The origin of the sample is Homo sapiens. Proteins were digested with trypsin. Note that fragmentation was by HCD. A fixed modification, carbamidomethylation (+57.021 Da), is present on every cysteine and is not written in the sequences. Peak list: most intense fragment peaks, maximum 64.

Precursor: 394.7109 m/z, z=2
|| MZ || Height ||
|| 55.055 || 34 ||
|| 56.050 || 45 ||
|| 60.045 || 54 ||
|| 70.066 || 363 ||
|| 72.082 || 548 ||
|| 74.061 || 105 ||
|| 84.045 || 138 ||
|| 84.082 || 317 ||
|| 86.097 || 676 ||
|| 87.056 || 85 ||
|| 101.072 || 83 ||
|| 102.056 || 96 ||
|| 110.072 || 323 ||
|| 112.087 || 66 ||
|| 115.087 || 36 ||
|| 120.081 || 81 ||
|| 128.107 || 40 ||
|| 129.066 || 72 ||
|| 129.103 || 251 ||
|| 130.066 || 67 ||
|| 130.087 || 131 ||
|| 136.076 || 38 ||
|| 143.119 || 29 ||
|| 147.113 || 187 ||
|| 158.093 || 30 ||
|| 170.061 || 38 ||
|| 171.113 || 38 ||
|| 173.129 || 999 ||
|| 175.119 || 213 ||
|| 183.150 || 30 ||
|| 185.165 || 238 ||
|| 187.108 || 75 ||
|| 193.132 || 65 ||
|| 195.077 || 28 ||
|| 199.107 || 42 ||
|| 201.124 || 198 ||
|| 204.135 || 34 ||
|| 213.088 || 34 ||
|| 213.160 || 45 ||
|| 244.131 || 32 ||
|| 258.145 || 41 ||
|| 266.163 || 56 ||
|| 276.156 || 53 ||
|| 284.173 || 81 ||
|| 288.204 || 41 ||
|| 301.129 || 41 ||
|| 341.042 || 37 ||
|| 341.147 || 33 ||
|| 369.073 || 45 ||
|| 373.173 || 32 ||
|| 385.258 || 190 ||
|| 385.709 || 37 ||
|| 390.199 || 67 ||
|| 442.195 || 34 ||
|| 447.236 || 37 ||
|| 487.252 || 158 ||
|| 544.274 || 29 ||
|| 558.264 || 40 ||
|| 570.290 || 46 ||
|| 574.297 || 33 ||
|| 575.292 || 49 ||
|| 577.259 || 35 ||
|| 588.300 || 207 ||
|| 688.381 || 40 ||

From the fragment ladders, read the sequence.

The neutral mass of the precursor (m/z 394.7109, 2+) is 787.407 Da.

For the y series, read from the C-terminus and start from water plus a proton (19.018):
y1 147.113: +128.095 = K
y2 276.156: +129.043 = E
y3 390.199: +114.043 = N
y4 487.252: +97.053 = P
y5 588.300: +101.048 = T
Final y -> MH+: 200.11 = a mass that would fit L/I + S, or T + V

From these steps alone: <gap 200.11>TPNEK.

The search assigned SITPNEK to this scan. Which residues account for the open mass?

The gap of 200.11 is SI, calculated 200.116.
Its calculated mass is 787.408 Da, and the precursor gives 787.407.

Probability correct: 0.99
Peaks accounted for: a2 (173.129), Imm-L/I (86.097), Imm-P (70.066), Imm-K-NH3 (84.082), y1-H2O (129.103), y5 (588.300), b2 (201.124), y1 (147.113), y4 (487.252), Imm-E-H2O (84.045), y1-NH3 (130.087), Imm-T (74.061), Imm-E (102.056), Imm-N (87.056), y3 (390.199), a1 (60.045), y2 (276.156), y5-H2O (570.290), internal TP (199.107), y2-H2O (258.145), internal TP-CO (171.113), precursor-H2O^2 (385.709), internal TPNE (442.195), internal PNE (341.147), y3-NH3 (373.173), y4^2 (244.131)